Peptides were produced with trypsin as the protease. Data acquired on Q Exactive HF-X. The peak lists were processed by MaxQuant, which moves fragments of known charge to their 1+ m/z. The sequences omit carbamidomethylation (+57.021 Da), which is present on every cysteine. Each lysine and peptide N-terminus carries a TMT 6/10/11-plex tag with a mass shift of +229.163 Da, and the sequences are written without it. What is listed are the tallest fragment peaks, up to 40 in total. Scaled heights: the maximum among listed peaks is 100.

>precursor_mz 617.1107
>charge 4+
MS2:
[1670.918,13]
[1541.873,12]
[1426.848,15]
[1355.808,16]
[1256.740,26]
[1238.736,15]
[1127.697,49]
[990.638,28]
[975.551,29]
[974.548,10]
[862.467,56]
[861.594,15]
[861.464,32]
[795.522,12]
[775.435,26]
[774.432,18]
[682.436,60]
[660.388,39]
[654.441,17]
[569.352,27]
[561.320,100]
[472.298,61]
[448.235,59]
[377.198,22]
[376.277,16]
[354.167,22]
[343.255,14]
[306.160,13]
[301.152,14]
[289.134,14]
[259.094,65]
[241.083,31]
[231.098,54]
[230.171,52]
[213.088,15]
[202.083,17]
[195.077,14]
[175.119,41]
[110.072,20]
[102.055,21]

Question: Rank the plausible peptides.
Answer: LEPIIEDAVEHEQKK
Assignment confidence: confident

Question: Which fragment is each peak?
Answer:
b2+: 472.30
b4+: 682.44
tag ion: 230.17
y5+: 1127.70
y4+: 990.64
b3+: 569.35
y6+: 1256.74
imm E: 102.06
imm H: 110.07
a4+: 654.44
y1+: 376.28
y7+: 1355.81
y6-H2O+: 1238.74
y3+: 861.59
y8+: 1426.85
b1+: 343.26
y10+: 1670.92
y9+: 1541.87
b5+: 795.52

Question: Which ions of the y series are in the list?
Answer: y1, y3, y4, y5, y6, y7, y8, y9 and y10.

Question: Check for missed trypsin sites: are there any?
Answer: Yes: after K14 (1 in all).